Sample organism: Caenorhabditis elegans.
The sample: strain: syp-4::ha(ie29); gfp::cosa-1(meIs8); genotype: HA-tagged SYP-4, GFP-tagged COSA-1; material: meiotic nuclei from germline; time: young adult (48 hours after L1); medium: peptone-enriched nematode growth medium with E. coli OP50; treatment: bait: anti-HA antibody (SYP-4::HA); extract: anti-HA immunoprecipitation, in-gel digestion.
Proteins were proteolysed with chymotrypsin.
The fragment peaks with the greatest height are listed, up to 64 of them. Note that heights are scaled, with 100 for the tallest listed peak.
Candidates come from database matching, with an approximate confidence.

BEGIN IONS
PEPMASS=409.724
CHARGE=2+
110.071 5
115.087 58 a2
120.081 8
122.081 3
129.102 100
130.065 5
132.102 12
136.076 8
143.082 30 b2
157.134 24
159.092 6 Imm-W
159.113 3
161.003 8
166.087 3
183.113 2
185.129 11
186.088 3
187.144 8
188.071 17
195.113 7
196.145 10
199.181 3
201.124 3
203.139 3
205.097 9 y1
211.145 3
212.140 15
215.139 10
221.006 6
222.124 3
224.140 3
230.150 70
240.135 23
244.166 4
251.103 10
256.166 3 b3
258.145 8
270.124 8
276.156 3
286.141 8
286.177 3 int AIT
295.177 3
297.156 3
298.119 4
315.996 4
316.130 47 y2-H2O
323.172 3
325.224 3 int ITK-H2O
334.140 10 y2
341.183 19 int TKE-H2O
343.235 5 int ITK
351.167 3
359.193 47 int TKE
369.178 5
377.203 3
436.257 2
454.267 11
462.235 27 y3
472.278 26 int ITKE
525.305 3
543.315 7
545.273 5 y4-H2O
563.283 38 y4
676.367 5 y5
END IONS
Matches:
#1 AAITKEW	near certain
Mods: none
Calculated mass: 817.4334 Da
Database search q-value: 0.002
Source protein: Probable citrate synthase, mitochondrial (cts-1, P34575)
Residues: 137-143
Specificity: one end was not made by the enzyme